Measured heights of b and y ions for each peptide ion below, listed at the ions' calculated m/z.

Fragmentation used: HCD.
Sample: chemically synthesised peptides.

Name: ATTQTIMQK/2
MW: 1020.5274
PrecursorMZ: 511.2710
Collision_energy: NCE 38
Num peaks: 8
147.113 100 y1
173.092 30 b2
275.171 43 y2
406.212 79 y3
519.296 27 y4
620.344 48 y5
748.402 25 y6
849.450 25 y7

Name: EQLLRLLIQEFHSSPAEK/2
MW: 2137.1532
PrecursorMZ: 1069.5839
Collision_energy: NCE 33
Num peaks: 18
147.113 3 y1
276.155 8 y2
371.193 8 b3
444.245 100 y4
531.277 29 y5
618.309 34 y6
755.368 15 y7
760.933 12 b12++
847.965 17 b14++
866.546 4 b7
902.437 5 y8
932.010 15 b16++
979.630 16 b8
996.531 16 b17++
1107.688 13 b9
1236.731 17 b10
1383.799 22 b11
1520.858 7 b12

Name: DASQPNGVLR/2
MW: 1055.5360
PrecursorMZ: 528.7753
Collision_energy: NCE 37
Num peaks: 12
175.119 11 y1
187.071 28 b2
274.103 6 b3
288.203 5 y2
328.198 5 y6++
387.271 2 y3
402.162 1 b4
444.293 17 y4
558.336 8 y5
655.389 100 y6
783.447 6 y7
870.479 9 y8

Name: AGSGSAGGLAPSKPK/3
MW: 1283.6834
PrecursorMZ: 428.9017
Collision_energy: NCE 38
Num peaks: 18
129.066 25 b2
147.113 13 y1
216.098 9 b3
244.166 84 y2
273.119 7 b4
278.676 35 y5++
314.195 13 y6++
360.151 4 b5
372.261 14 y3
459.293 24 y4
545.231 5 b8
556.345 100 y5
627.382 34 y6
658.315 4 b9
740.466 4 y7
797.488 7 y8
854.509 17 y9
925.547 4 y10

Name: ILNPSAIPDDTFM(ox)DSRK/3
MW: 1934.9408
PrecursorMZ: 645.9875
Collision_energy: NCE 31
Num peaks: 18
147.113 7 y1
227.175 59 b2
341.218 52 b3
390.246 16 y3
450.716 8 y7++
505.273 3 y4
614.269 100 y10++
652.308 4 y5
670.811 14 y11++
706.330 8 y12++
749.846 5 y13++
798.372 34 y14++
799.377 14 y6
855.394 10 y15++
900.424 11 y7
1015.451 5 y8
1227.531 86 y10
1340.615 3 y11

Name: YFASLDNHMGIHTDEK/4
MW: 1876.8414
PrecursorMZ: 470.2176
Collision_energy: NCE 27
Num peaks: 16
147.113 42 y1
276.155 41 y2
311.139 30 b2
382.176 6 b3
465.721 9 y8++
492.230 12 y4
499.565 44 y13+++
523.244 46 y14+++
591.272 29 y10++
629.289 16 y5
648.786 56 y11++
705.328 54 y12++
748.844 100 y13++
784.362 32 y14++
799.394 14 y7
930.435 7 y8

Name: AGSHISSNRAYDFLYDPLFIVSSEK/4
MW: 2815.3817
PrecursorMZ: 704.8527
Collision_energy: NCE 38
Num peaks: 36
129.066 1 b2
147.113 13 y1
216.098 1 b3
276.155 9 y2
353.157 36 b4
363.187 21 y3
405.224 1 y7++
450.219 48 y4
455.728 4 b9++
466.241 27 b5
491.247 4 b10++
510.292 11 y9++
549.288 54 y5
553.273 5 b6
572.778 7 b11++
630.292 100 b12++
640.305 1 b7
662.372 37 y6
703.826 80 b13++
760.368 35 b14++
809.440 60 y7
841.900 5 b15++
899.413 33 b16++
910.449 2 b9
922.524 9 y8
947.940 3 b17++
981.486 2 b10
1004.482 1 b18++
1019.577 12 y9
1134.604 3 y10
1144.549 2 b11
1259.576 10 b12
1297.667 1 y11
1406.645 5 b13
1519.729 2 b14
1797.819 1 b16